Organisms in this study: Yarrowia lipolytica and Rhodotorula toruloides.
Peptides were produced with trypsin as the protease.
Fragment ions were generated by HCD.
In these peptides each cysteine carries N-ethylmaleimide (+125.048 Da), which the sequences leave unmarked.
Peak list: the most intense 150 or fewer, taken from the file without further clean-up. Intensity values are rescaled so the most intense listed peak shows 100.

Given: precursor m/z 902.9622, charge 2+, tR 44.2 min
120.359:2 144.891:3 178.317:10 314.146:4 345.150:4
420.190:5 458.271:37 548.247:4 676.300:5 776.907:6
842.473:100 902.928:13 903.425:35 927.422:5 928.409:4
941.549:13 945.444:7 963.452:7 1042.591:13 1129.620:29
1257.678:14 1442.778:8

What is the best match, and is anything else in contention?
FSQGQQSTVPSTVPSVR (prob. 0.99)

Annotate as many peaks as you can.
458.27 = y4; 842.47 = y8; 941.55 = y9; 1042.59 = y10; 1129.62 = y11; 1257.68 = y12; 420.19 = b4; 548.25 = b5; 676.30 = b6; 963.45 = b9; 776.91 = y15-H2O^2; 945.44 = b9-H2O; 314.15 = int(QGQ)

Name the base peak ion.
The peak at m/z 842.473 comes from y8, that is, the last 8 residues (PSTVPSVR), charge 1+.

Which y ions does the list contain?
y4, y8, y9, y10, y11 and y12.

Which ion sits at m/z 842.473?
m/z 842.473 is y8: the last 8 residues (PSTVPSVR), charge 1+.

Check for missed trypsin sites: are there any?
Zero missed sites.